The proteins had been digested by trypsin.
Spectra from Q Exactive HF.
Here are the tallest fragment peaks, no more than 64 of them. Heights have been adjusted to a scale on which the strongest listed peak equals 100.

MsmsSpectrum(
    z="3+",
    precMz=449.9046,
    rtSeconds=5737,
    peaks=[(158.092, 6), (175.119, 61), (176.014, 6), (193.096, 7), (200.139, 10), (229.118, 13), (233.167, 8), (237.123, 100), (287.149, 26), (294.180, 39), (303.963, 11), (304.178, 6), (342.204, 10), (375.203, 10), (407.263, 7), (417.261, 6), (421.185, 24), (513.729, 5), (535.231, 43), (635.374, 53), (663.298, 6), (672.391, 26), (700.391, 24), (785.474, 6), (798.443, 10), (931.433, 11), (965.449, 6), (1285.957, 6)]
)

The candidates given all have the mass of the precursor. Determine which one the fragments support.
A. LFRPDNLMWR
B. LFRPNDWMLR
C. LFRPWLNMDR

Answer: C
b and y ions with a match: 3 for A, 3 for B and 6 for C.

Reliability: 0.99
Fragment ions: 175.119 [y1], 421.185 [y3], 535.231 [y4], 931.433 [y7], 417.261 [b3], 700.391 [b5], 158.092 [y1-NH3], 233.167 [a2]